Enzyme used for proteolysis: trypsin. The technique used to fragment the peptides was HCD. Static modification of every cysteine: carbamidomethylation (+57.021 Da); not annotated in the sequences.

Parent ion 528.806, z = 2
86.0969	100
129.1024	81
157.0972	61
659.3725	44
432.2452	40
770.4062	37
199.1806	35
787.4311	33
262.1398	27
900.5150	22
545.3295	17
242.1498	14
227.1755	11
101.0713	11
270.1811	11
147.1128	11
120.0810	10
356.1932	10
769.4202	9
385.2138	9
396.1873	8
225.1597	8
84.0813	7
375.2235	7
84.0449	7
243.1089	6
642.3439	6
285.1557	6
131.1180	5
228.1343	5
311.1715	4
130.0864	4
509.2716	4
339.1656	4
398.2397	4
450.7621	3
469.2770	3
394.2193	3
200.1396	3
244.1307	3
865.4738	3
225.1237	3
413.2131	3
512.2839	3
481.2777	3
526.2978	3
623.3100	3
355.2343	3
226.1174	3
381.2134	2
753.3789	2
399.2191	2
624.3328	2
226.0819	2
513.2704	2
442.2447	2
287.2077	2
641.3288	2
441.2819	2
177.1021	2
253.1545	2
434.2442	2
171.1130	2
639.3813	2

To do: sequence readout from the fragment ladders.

The 2+ precursor at m/z 528.806 corresponds to a neutral mass of 1055.597 Da.

y series from the C-terminal end, starting value H2O + H+ (19.018):
y1 147.1128: +128.0950 = K
y2 262.1398: +115.0270 = D
y3 375.2235: +113.0837 = L/I
y4 432.2452: +57.0217 = G
y5 545.3295: +113.0843 = L/I
y6 659.3725: +114.0430 = N
y7 787.4311: +128.0586 = Q
y8 900.5150: +113.0839 = L/I
From the final y ion to the whole peptide (MH+): 156.09 = possibly R, or G + V

The b ladder begins at 1.007 (a proton) and is read from the N-terminus:
b? 157.0972: +156.0899 = possibly R, or G + V
b? 270.1811: +113.0839 = L/I
b? 398.2397: +128.0586 = Q
b? 512.2839: +114.0442 = N

Sequence with mass gaps: [gap 156.0899]LQNLGLDK. L = Leu or Ile.

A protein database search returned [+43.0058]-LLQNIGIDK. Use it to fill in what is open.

[+43.0058]-L accounts for the 156.0899 gap (calc. 156.090).
Its calculated mass is 1055.598 Da, and the precursor gives 1055.597.

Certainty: almost certain
Peak annotations:
- 86.10: imm L/I
- 129.10: a1
- 157.10: b1
- 659.37: y6
- 432.25: y4
- 770.41: y7-NH3
- 787.43: y7
- 262.14: y2
- 900.52: y8
- 545.33: y5
- 242.15: internal LQ
- 101.07: imm Q
- 270.18: b2
- 147.11: y1
- 356.19: internal LQN
- 769.42: y7-H2O
- 385.21: y7-H2O^2
- 84.08: imm K-NH3
- 375.22: y3
- 84.04: imm Q-NH3
- 243.11: internal QN
- 642.34: y6-NH3
- 285.16: internal NIG
- 228.13: internal NI
- 130.09: y1-NH3
- 398.24: b3
- 450.76: y8^2
- 469.28: internal LQNI
- 394.22: y7^2
- 200.14: internal NI-CO
- 244.13: y2-H2O
- 413.21: internal QNIG
- 512.28: b4
- 381.21: b3-NH3
- 442.24: y8-NH3^2
- 171.11: internal IG